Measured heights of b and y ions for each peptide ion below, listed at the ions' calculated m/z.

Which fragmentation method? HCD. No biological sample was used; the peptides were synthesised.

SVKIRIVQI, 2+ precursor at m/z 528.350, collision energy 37
869.593; 999 y7 / 741.498; 581 y6 / 628.414; 305 y5 / 796.540; 227 b7 / 584.388; 178 b5
187.108; 170 b2 / 292.698; 138 b5++ / 697.472; 128 b6 / 924.599; 117 b8 / 132.102; 108 y1
435.300; 105 y7++ / 260.160; 63 y2 / 428.287; 56 b4 / 349.240; 55 b6++ / 398.774; 35 b7++
462.803; 33 b8++ / 968.661; 16 y8 / 315.203; 15 b3 / 472.313; 13 y4 / 359.229; 12 y3

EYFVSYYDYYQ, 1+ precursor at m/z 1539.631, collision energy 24
1230.499; 999 b9 / 1067.436; 828 b8 / 1393.562; 536 b10 / 751.293; 527 y5 / 952.409; 499 b7
789.345; 467 b6 / 1001.389; 466 y7 / 914.357; 337 y6 / 539.250; 331 b4 / 440.182; 298 b3
626.282; 217 b5 / 310.140; 213 y2 / 473.203; 155 y3 / 1100.457; 153 y8 / 1247.526; 147 y9
293.113; 94 b2 / 588.230; 83 y4 / 147.076; 52 y1

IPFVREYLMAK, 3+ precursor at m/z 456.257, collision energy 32
627.339; 999 y10++ / 578.813; 708 y9++ / 147.113; 443 y1 / 218.150; 370 y2 / 905.488; 337 b7
505.279; 237 y8++ / 453.248; 182 b7++ / 349.190; 129 y3 / 1009.550; 74 y8 / 211.144; 50 b2
462.274; 49 y4 / 455.744; 32 y7++ / 1156.618; 25 y9 / 625.338; 18 y5 / 754.380; 17 y6
910.482; 14 y7 / 1018.572; 7 b8 / 358.213; 6 b3

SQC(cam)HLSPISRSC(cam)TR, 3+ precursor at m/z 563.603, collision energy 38
588.811; 999 y10++ / 532.269; 809 y9++ / 737.356; 720 y12++ / 657.341; 698 y11++ / 216.098; 291 b2
488.753; 233 y8++ / 175.119; 134 y1 / 523.229; 100 y4 / 376.129; 94 b3 / 513.187; 72 b4
713.304; 45 b6 / 383.685; 24 y6++ / 1063.531; 22 y9 / 801.385; 18 y13++ / 626.271; 17 b5

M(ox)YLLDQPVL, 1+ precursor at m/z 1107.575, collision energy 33
424.190; 999 b3 / 311.106; 623 b2 / 328.223; 174 y3 / 652.301; 116 b5 / 537.274; 77 b4
231.170; 69 y2 / 456.282; 28 y4 / 780.360; 27 b6

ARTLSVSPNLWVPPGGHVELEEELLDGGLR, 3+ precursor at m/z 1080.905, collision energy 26
958.989; 999 y18++ / 1324.737; 377 b12 / 1039.589; 141 b10 / 402.246; 130 y4 / 613.338; 128 b11++
520.298; 117 b10++ / 1916.971; 98 y18 / 1225.669; 72 b11 / 662.872; 64 b12++ / 1008.523; 49 y19++
1372.695; 43 y12 / 715.410; 42 b7 / 926.505; 38 b9 / 885.476; 37 b17++ / 910.463; 36 y17++
935.010; 36 b18++ / 463.756; 33 b9++ / 999.531; 31 b19++ / 628.378; 31 b6 / 1243.653; 29 y11
1819.918; 28 y17 / 1001.526; 28 y9 / 1130.569; 25 y10 / 1471.764; 24 y13 / 517.273; 21 y5
872.484; 20 y8 / 743.441; 19 y7 / 1120.595; 18 b21++ / 804.915; 18 y14++ / 630.357; 16 y6
711.399; 14 b13++ / 175.119; 14 y1 / 1056.073; 13 b20++ / 1722.866; 12 y16 / 1307.169; 11 y24++
861.936; 10 y16++ / 1306.179; 9 b24++ / 1249.637; 9 b23++ / 1608.823; 8 y14 / 1263.653; 8 y23++
833.426; 8 y15++ / 1632.886; 8 b16 / 1362.721; 7 b25++ / 1185.116; 7 b22++ / 442.277; 7 b4
1101.563; 7 y20++ / 1665.844; 5 y15 / 529.309; 4 b5 / 228.146; 4 b2 / 345.224; 3 y3

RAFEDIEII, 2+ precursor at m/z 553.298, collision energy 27
861.410; 999 b7 / 974.494; 255 b8 / 732.367; 185 b6 / 619.283; 183 b5 / 132.102; 173 y1
245.186; 134 y2 / 431.209; 33 b7++ / 366.687; 29 b6++

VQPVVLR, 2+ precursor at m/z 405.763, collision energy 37
583.393; 999 y5 / 175.119; 510 y1 / 387.271; 240 y3 / 486.340; 185 y4 / 228.134; 134 b2
288.203; 79 y2 / 292.200; 48 y5++

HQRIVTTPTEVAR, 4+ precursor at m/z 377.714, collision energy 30
418.741; 999 b7++ / 345.224; 890 y3 / 474.267; 739 y4 / 175.119; 734 y1 / 246.156; 729 y2
368.217; 448 b6++ / 517.791; 226 b9++ / 268.159; 226 b4++ / 317.693; 209 b5++ / 575.315; 157 y5
836.474; 65 b7 / 735.426; 63 b6 / 634.378; 59 b5 / 266.125; 54 b2 / 211.617; 49 b3++
445.246; 47 b12+++ / 422.226; 40 b3

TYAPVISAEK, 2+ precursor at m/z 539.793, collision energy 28
743.430; 999 y7 / 814.467; 892 y8 / 265.118; 680 b2 / 372.219; 349 y7++ / 336.155; 203 b3
407.737; 125 y8++ / 547.309; 118 y5 / 434.225; 91 y4 / 646.377; 80 y6 / 977.530; 35 y9
147.113; 27 y1 / 347.193; 26 y3 / 433.208; 8 b4 / 276.155; 6 y2

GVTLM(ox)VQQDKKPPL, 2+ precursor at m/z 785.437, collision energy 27
326.207; 999 y3 / 1244.667; 329 b11 / 229.155; 113 y2 / 707.392; 88 y12++ / 671.363; 79 b12++
454.302; 72 y4 / 258.145; 67 b3 / 582.397; 58 y5 / 656.868; 51 y11++ / 1052.610; 48 y9
600.326; 41 y10++ / 953.541; 39 y8 / 518.264; 38 b5 / 1199.645; 34 y10 / 617.333; 34 b6
988.477; 32 b9 / 697.424; 31 y6 / 825.483; 25 y7 / 371.229; 24 b4 / 1116.572; 22 b10
745.391; 22 b7 / 873.450; 17 b8 / 719.890; 16 b13++ / 157.097; 13 b2 / 622.837; 12 b11++
1341.719; 8 b12 / 1312.729; 7 y11 / 526.809; 6 y9++ / 756.926; 4 y13++ / 1413.777; 3 y12
132.102; 1 y1

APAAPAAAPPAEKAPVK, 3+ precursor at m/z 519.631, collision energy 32
468.779; 999 y9++ / 240.134; 952 b3 / 311.171; 817 b4 / 936.551; 555 y9 / 169.097; 443 b2
839.499; 414 y8 / 623.861; 367 y13++ / 550.298; 348 b7 / 621.336; 245 b8 / 479.261; 211 b6
420.253; 142 y8++ / 408.224; 126 b5 / 147.113; 95 y1 / 343.234; 93 y3 / 742.446; 80 y7
659.380; 75 y14++ / 414.271; 69 y4 / 1007.588; 64 y10 / 504.298; 52 y10++ / 671.409; 48 y6
694.898; 47 y15++ / 1078.625; 44 y11 / 542.366; 41 y5 / 575.335; 41 y12++ / 539.816; 40 y11++
1149.663; 34 y12 / 1246.715; 10 y13 / 246.181; 10 y2 / 718.388; 8 b9 / 572.311; 7 b13++
886.478; 7 b11 / 371.727; 7 y7++ / 271.687; 6 y5++

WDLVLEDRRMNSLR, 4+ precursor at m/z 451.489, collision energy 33
539.623; 999 y13+++ / 501.280; 476 y12+++ / 311.512; 297 y7+++ / 466.764; 226 y7++ / 463.586; 221 y11+++
349.854; 162 y8+++ / 430.563; 123 y10+++ / 175.119; 105 y1 / 645.341; 31 y10++ / 302.114; 29 b2
388.713; 29 y6++ / 620.318; 24 y5 / 524.277; 21 y8++ / 694.875; 17 y11++ / 392.868; 16 y9+++
375.235; 15 y3 / 489.278; 12 y4 / 288.203; 10 y2 / 588.799; 10 y9++ / 543.612; 9 b13+++
415.198; 4 b3 / 776.420; 4 y6 / 514.264; 4 b8++ / 514.266; 4 b4

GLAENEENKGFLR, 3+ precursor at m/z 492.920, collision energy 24
653.823; 999 y11++ / 618.304; 190 y10++ / 171.113; 167 b2 / 553.783; 138 y9++ / 492.293; 38 y4
242.150; 31 b3 / 496.762; 16 y8++ / 175.119; 10 y1 / 367.719; 9 y6++ / 432.240; 7 y7++
734.431; 7 y6 / 863.473; 6 y7 / 288.203; 6 y2 / 435.271; 5 y3 / 371.193; 5 b4
620.388; 4 y5 / 1106.559; 3 y9 / 310.698; 3 y5++ / 992.516; 2 y8 / 710.365; 1 y12++
485.235; 1 b5 / 246.650; 1 y4++ / 614.278; 1 b6